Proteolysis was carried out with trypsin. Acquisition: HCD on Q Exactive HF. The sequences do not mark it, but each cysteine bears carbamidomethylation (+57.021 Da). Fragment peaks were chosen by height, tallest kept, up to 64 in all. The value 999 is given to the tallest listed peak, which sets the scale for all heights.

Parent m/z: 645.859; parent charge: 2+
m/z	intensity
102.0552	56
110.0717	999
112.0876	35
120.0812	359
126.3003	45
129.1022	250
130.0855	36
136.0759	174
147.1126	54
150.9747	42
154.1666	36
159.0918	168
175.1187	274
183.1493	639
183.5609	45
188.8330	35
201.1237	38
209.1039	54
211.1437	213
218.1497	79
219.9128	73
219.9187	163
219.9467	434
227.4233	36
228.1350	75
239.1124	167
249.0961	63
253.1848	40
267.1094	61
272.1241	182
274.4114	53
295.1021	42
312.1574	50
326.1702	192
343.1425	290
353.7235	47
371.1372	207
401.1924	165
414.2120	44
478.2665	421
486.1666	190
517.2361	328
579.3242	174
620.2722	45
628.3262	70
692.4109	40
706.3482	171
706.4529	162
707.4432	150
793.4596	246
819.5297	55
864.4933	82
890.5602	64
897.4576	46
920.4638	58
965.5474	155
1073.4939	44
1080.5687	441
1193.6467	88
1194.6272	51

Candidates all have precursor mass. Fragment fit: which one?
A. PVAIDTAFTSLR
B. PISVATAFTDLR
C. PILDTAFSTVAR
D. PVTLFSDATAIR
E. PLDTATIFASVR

Chosen: E (PLDTATIFASVR).

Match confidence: 0.99
Identified fragments: 183.1493 (a2), 1080.5687 (y10), 120.0812 (immonium F), 175.1187 (y1), 793.4596 (y7), 211.1437 (b2), 326.1702 (b3), 579.3242 (y5), 965.5474 (y9), 1193.6467 (y11), 864.4933 (y8), 692.4109 (y6), 112.0876 (immonium R-NH3)